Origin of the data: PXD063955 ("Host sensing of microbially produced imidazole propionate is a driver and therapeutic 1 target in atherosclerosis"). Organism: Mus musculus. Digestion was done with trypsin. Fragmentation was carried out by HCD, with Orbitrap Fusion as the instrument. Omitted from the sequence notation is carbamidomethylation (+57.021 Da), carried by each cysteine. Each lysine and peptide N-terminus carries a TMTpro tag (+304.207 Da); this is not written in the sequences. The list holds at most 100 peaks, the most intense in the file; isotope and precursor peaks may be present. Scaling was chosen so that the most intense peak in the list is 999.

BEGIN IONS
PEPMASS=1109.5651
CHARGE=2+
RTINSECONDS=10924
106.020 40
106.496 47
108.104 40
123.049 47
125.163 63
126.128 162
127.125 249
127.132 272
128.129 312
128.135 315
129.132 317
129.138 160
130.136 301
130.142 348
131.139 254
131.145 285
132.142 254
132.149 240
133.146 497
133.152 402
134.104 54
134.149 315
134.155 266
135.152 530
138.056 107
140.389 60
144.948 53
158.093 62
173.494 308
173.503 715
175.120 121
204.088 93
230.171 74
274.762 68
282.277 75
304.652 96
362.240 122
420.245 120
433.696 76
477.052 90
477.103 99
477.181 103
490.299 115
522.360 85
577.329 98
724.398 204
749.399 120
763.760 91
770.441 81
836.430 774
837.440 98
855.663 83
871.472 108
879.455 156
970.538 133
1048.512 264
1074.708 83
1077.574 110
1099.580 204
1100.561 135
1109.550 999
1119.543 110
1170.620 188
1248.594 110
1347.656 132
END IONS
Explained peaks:
ion	m/z
y1	175.120
y7	749.399
y8	836.430
y10	1048.512
y11	1119.543
y12	1248.594
y13	1347.656
b1	362.240
b2	490.299
b3	577.329
b4	724.398
b5	871.472
b6	970.538
b7	1099.580
b8	1170.620
y1-NH3	158.093
p-H2O²⁺	1100.561
reporter ion	126.128
reporter ion	127.125
reporter ion	127.132
reporter ion	128.129
reporter ion	128.135
reporter ion	129.132
reporter ion	129.138
reporter ion	130.136
reporter ion	130.142
reporter ion	131.139
reporter ion	131.145
reporter ion	132.142
reporter ion	132.149
reporter ion	133.146
reporter ion	133.152
reporter ion	134.149
reporter ion	134.155
reporter ion	135.152
y8+i	837.440
Best candidate: GQSFFVEAPDSPATAAYR 0.99
Mods: only the fixed ones
Monoisotopic mass: 2217.1027 Da
Precursor error: +5.8 ppm
Matched intensity: 68%
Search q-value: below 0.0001
Protein: Cytosolic Fe-S cluster assembly factor NUBP1 (Nubp1, Q9R060)
Residues: 280-297
Taxon: Mus musculus